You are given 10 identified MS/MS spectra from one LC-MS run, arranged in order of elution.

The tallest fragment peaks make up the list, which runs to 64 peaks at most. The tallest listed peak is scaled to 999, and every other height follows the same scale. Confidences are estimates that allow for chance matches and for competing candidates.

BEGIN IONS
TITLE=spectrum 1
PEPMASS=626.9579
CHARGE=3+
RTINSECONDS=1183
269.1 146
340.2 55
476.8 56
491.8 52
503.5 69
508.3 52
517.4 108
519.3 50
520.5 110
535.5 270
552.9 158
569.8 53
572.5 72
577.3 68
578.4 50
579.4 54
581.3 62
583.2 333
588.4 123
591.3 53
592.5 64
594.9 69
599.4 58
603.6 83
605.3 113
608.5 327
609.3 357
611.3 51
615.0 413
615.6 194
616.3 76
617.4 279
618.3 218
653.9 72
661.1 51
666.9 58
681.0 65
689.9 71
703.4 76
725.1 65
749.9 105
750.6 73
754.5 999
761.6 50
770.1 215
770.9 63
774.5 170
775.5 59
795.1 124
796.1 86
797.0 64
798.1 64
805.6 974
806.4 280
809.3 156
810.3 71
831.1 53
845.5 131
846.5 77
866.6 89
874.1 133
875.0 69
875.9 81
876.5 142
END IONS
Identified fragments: [(572.5, "y6"), (703.4, "y7"), (774.5, "y8"), (845.5, "y9"), (491.8, "y10 2+"), (535.5, "y11 2+"), (689.9, "y14 2+"), (770.1, "y15 2+"), (805.6, "y16 2+"), (874.1, "y17 2+"), (583.2, "y17 3+"), (269.1, "b2"), (340.2, "b3"), (809.3, "b7"), (517.4, "b9 2+"), (552.9, "b10 2+"), (588.4, "b11 2+"), (653.9, "b12 2+"), (831.1, "b16 2+"), (866.6, "b17 2+"), (775.5, "y8 isotope"), (810.3, "b7 isotope"), (846.5, "y9 isotope")]
Assignment: MHAC[+57.0215]GHDSHAAMLLGAAK selected as M+1, secure
Mods: carbamidomethylation on C4
Calculated monoisotopic mass: 1876.8495 Da
Explained intensity: 40%
Measured neutral mass: 1877.852 Da (M+1 peak)

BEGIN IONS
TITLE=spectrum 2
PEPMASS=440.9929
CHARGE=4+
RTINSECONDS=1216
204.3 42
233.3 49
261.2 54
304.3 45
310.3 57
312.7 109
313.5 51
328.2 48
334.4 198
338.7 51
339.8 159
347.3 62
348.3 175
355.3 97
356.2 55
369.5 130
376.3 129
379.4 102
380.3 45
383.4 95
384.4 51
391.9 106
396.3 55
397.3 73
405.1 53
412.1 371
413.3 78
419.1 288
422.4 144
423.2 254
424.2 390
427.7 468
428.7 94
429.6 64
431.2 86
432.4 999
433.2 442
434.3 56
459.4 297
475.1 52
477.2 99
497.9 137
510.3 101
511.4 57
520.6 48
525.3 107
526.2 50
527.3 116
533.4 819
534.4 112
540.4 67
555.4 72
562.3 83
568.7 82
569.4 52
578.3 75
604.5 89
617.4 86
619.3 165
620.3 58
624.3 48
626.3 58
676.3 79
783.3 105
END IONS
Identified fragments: [(204.3, "y2"), (391.9, "y7 2+"), (497.9, "y9 2+"), (533.4, "y10 2+"), (617.4, "y12 2+"), (412.1, "y12 3+"), (527.3, "b5"), (624.3, "b6"), (312.7, "b6 2+"), (348.3, "b7 2+"), (510.3, "b5-NH3"), (432.4, "b9-H2O 2+"), (568.7, "y11 2+ or y16 3+")]
Assignment: GKINNPAADPPLRPDGK selected as M+1, secure
Mods: none
Calculated monoisotopic mass: 1758.9377 Da
Explained intensity: 36%
Measured neutral mass: 1759.942 Da (M+1 peak)

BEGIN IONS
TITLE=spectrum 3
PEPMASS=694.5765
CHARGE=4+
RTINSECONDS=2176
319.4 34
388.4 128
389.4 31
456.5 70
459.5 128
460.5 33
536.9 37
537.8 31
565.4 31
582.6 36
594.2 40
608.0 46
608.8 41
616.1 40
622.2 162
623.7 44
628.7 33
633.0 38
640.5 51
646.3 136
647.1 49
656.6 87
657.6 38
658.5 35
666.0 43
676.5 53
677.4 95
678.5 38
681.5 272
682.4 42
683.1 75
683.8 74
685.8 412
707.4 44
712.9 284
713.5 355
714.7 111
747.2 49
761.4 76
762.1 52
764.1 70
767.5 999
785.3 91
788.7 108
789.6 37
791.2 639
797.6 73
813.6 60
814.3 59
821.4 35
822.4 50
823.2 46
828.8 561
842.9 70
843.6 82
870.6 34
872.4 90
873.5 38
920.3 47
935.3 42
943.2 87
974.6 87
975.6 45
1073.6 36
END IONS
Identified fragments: [(656.6, "y6"), (785.3, "y7"), (872.4, "y8"), (842.9, "y15 2+"), (646.3, "y17 3+"), (712.9, "y19 3+"), (828.8, "y22 3+"), (622.2, "b5-NH3"), (821.4, "b7-H2O"), (943.2, "b16-H2O 2+"), (767.5, "y20 3+ or y7-H2O"), (657.6, "y6 isotope"), (873.5, "y8 isotope")]
Assignment: QYLAYAENHGTVYTYQSESLHGSR selected as M+1, secure
Mods: none
Calculated monoisotopic mass: 2773.2732 Da
Explained intensity: 39%
Measured neutral mass: 2774.277 Da (M+1 peak)

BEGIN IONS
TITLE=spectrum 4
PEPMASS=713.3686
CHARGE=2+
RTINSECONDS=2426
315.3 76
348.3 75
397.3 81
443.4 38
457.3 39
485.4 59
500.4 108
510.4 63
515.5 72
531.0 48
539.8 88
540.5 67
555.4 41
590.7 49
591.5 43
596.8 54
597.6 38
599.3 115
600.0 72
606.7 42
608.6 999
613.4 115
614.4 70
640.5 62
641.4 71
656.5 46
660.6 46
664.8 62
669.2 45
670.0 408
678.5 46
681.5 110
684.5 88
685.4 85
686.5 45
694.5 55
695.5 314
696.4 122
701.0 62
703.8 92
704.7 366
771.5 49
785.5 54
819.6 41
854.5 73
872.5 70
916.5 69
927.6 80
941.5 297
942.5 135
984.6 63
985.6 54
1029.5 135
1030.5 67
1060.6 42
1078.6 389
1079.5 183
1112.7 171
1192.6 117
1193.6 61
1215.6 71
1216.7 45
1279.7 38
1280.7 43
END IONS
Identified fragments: [(397.3, "y3"), (510.4, "y4"), (641.4, "y5"), (854.5, "y7"), (941.5, "y8"), (1078.6, "y9"), (539.8, "y9 2+"), (1215.6, "y10"), (608.6, "y10 2+"), (348.3, "b3"), (485.4, "b4"), (785.5, "b7"), (916.5, "b8"), (1029.5, "b9"), (1192.6, "b10"), (1279.7, "b11"), (1060.6, "y9-H2O"), (599.3, "y10-H2O 2+"), (457.3, "a4"), (704.7, "precursor-H2O 2+"), (942.5, "y8 isotope"), (1030.5, "b9 isotope"), (1079.5, "y9 isotope"), (1193.6, "b10 isotope"), (1216.7, "y10 isotope")]
Assignment: PIHHSNVMLYSK, secure
Mods: none
Calculated monoisotopic mass: 1424.7235 Da
Explained intensity: 54%
Measured neutral mass: 1424.723 Da

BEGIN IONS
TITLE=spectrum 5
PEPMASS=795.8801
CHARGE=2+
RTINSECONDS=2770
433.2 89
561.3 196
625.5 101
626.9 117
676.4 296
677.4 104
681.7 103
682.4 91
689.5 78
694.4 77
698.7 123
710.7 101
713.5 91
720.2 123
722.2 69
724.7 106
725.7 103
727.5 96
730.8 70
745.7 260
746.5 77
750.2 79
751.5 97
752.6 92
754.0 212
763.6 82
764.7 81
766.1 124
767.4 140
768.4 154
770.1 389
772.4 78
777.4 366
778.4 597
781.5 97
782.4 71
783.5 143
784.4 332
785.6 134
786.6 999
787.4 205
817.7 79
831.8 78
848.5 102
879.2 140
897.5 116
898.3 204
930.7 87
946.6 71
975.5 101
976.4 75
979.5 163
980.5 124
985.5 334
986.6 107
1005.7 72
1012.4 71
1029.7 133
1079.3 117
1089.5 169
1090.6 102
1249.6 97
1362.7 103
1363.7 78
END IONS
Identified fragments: [(433.2, "y4"), (561.3, "y5"), (676.4, "y6"), (975.5, "y8"), (1089.5, "y9"), (1249.6, "y10"), (625.5, "y10 2+"), (1362.7, "y11"), (1029.7, "b8"), (772.4, "y7-NH3"), (783.5, "b6-H2O"), (784.4, "b6-NH3"), (897.5, "b7-NH3"), (1012.4, "b8-NH3"), (786.6, "precursor-H2O 2+"), (677.4, "y6 isotope"), (785.6, "b6-NH3 isotope"), (976.4, "y8 isotope"), (1090.6, "y9 isotope"), (1363.7, "y11 isotope")]
Assignment: QVLC[+57.0215]NWLDQSNGR selected as M+1, secure
Mods: carbamidomethylation on C4
Calculated monoisotopic mass: 1588.7416 Da
Explained intensity: 36%
Measured neutral mass: 1589.746 Da (M+1 peak)

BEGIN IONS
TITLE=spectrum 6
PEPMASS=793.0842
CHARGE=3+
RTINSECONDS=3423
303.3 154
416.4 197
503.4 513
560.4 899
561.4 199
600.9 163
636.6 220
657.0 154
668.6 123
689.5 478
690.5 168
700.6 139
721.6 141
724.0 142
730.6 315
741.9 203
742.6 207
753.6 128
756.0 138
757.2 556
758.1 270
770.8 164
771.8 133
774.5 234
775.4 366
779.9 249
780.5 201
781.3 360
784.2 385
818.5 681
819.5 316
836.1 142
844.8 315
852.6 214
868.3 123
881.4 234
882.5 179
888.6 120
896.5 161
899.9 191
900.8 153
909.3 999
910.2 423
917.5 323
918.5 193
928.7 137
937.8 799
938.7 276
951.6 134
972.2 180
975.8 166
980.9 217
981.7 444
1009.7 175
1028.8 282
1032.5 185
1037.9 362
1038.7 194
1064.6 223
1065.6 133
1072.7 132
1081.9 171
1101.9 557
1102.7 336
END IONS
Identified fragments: [(303.3, "y2"), (416.4, "y3"), (503.4, "y4"), (560.4, "y5"), (689.5, "y6"), (818.5, "y7"), (917.5, "y8"), (1064.6, "y9"), (1032.5, "y18 2+"), (668.6, "b6"), (896.5, "b8"), (1009.7, "b9"), (657.0, "b12 2+"), (730.6, "b13 2+"), (844.8, "b15 2+"), (909.3, "b16 2+"), (937.8, "b17 2+"), (1037.9, "b19 2+"), (1101.9, "b20 2+"), (721.6, "b13-H2O 2+"), (928.7, "b17-H2O 2+"), (972.2, "b18-H2O 2+"), (561.4, "y5 isotope"), (690.5, "y6 isotope"), (819.5, "y7 isotope"), (918.5, "y8 isotope"), (1065.6, "y9 isotope")]
Assignment: KSPELLDIISSEFVEEGSLQR selected as M+1, secure
Mods: none
Calculated monoisotopic mass: 2375.2220 Da
Explained intensity: 52%
Measured neutral mass: 2376.231 Da (M+1 peak)

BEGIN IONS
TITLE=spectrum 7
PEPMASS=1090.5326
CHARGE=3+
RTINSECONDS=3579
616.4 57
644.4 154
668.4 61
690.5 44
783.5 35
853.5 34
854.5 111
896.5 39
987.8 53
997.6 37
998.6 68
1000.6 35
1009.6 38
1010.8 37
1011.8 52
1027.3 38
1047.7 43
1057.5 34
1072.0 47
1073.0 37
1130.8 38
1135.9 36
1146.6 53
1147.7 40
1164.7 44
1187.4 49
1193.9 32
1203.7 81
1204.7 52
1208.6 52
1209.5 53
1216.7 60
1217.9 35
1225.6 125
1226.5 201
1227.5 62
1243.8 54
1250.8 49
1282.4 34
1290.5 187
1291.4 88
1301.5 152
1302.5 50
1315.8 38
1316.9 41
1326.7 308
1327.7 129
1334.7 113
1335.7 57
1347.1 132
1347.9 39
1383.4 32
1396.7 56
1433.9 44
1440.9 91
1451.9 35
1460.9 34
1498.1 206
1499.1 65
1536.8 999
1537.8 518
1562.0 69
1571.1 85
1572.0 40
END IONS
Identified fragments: [(668.4, "y5"), (783.5, "y6"), (896.5, "y7"), (1009.6, "y8"), (1146.6, "y9"), (1203.7, "y10"), (1334.7, "y11"), (1433.9, "y12"), (1027.3, "y17 2+"), (1208.6, "y20 2+"), (1290.5, "y21 2+"), (1347.1, "y22 2+"), (1460.9, "y24 2+"), (1571.1, "y26 2+"), (690.5, "b6"), (853.5, "b7"), (1000.6, "b8"), (1216.7, "b10"), (1315.8, "b11"), (1130.8, "b19 2+"), (1187.4, "b20 2+"), (1243.8, "b21 2+"), (1301.5, "b22 2+"), (1498.1, "b25 2+"), (854.5, "y14-H2O 2+ or y21-H2O 3+"), (1147.7, "y9 isotope"), (1204.7, "y10 isotope"), (1217.9, "b10 isotope"), (1335.7, "y11 isotope")]
Assignment: KGYEVIYFTDVLDEYVMGHLLDYDDKK selected as M+1, secure
Mods: none
Calculated monoisotopic mass: 3267.5686 Da
Explained intensity: 34%
Measured neutral mass: 3268.576 Da (M+1 peak)

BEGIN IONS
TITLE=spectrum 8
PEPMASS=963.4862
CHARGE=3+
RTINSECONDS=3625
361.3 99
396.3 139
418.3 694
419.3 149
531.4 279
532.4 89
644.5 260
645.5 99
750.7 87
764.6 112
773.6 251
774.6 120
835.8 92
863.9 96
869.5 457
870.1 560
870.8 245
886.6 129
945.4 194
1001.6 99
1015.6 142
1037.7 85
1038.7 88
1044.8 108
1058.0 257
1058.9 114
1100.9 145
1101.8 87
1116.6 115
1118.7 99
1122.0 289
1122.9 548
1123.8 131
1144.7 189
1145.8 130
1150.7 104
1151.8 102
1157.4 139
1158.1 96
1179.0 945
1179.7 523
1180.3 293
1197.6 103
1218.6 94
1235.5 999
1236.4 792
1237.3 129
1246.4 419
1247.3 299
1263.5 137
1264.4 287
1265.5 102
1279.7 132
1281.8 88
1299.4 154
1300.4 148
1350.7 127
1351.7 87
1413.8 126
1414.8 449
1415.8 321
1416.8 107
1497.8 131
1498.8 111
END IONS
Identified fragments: [(361.3, "y3"), (418.3, "y4"), (531.4, "y5"), (644.5, "y6"), (773.6, "y7"), (886.6, "y8"), (1015.6, "y9"), (1144.7, "y10"), (1118.7, "y21 2+"), (1246.4, "y24 2+"), (1281.8, "y25 2+"), (1414.8, "y28 2+"), (396.3, "b5"), (1037.7, "b12"), (1150.7, "b13"), (1279.7, "b14"), (1350.7, "b15"), (1497.8, "b16"), (1179.0, "b24 2+"), (1235.5, "b25 2+"), (1299.4, "b27 2+"), (419.3, "y4 isotope"), (532.4, "y5 isotope"), (645.5, "y6 isotope"), (774.6, "y7 isotope"), (1145.8, "y10 isotope"), (1351.7, "b15 isotope"), (1498.8, "b16 isotope")]
Assignment: GVPAAPSASGLELEAFSSAEELEILGADR selected as M+2, secure
Mods: none
Calculated monoisotopic mass: 2885.4294 Da
Explained intensity: 47%
Measured neutral mass: 2887.437 Da (M+2 peak)

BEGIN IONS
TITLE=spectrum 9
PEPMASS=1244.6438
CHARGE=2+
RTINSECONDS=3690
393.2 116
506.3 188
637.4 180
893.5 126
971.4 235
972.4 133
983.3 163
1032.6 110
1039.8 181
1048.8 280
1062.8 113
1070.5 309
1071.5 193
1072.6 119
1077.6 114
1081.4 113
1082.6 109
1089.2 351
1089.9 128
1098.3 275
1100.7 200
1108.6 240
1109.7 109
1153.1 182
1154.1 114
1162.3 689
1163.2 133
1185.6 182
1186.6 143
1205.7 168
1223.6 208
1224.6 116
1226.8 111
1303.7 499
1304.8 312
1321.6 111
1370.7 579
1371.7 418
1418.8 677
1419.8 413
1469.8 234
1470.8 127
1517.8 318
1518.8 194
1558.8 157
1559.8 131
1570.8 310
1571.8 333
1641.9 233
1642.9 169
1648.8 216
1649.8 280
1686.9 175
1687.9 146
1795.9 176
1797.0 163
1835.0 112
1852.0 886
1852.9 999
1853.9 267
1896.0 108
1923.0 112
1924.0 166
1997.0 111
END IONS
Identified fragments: [(393.2, "y3"), (893.5, "y8"), (1108.6, "y10"), (1223.6, "y11"), (1370.7, "y12"), (1469.8, "y13"), (1570.8, "y14"), (1641.9, "y15"), (1852.0, "y17"), (1923.0, "y18"), (637.4, "b6"), (1896.0, "b18"), (1997.0, "b19"), (1048.8, "b20 2+"), (1205.7, "y11-H2O"), (1835.0, "y17-NH3"), (1100.7, "b11-H2O"), (1162.3, "b22 2+ or y22-H2O 2+"), (1109.7, "y10 isotope"), (1224.6, "y11 isotope"), (1371.7, "y12 isotope"), (1470.8, "y13 isotope"), (1571.8, "y14 isotope"), (1642.9, "y15 isotope"), (1852.9, "y17 isotope")]
Assignment: FFAISAPLATVFDNTGKDTVVQF, secure
Mods: none
Calculated monoisotopic mass: 2487.2686 Da
Explained intensity: 47%
Measured neutral mass: 2487.273 Da

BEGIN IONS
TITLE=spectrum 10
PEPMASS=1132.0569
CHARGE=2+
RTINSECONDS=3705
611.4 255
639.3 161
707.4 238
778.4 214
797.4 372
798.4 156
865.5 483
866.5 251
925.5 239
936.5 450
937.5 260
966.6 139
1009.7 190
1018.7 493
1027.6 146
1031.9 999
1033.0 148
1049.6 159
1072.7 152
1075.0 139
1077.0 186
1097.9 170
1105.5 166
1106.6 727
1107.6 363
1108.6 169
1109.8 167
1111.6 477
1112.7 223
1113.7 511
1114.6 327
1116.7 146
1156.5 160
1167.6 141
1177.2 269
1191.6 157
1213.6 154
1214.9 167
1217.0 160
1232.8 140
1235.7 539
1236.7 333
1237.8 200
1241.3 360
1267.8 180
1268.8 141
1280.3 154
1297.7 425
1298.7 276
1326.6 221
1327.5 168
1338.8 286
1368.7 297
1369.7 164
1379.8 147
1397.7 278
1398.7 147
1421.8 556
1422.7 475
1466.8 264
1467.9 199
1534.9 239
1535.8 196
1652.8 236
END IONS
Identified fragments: [(707.4, "y6"), (778.4, "y7"), (865.5, "y8"), (936.5, "y9"), (1049.6, "y10"), (1106.6, "y11"), (1235.7, "y12"), (1421.8, "y13"), (1534.9, "y14"), (925.5, "y17 2+"), (1031.9, "y19 2+"), (1027.6, "b9"), (1156.5, "b10"), (1213.6, "b11"), (1326.6, "b12"), (1397.7, "b13"), (1466.8, "b14-H2O"), (866.5, "y8 isotope"), (937.5, "y9 isotope"), (1107.6, "y11 isotope"), (1236.7, "y12 isotope"), (1327.5, "b12 isotope"), (1398.7, "b13 isotope"), (1422.7, "y13 isotope"), (1467.9, "b14-H2O isotope"), (1535.8, "y14 isotope")]
Assignment: LSPDDAELWEGLASAYQALGR selected as M+1, secure
Mods: none
Calculated monoisotopic mass: 2261.0964 Da
Explained intensity: 49%
Measured neutral mass: 2262.099 Da (M+1 peak)

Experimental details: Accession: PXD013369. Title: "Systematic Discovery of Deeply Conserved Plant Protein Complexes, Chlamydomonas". organism=Chlamydomonas reinhardtii. Sample details: run type: fraction series; material: whole cells; fraction: 50. The digestion used trypsin. MS2 fragmentation method: CID. Fragment m/z values are accurate only to about 0.5.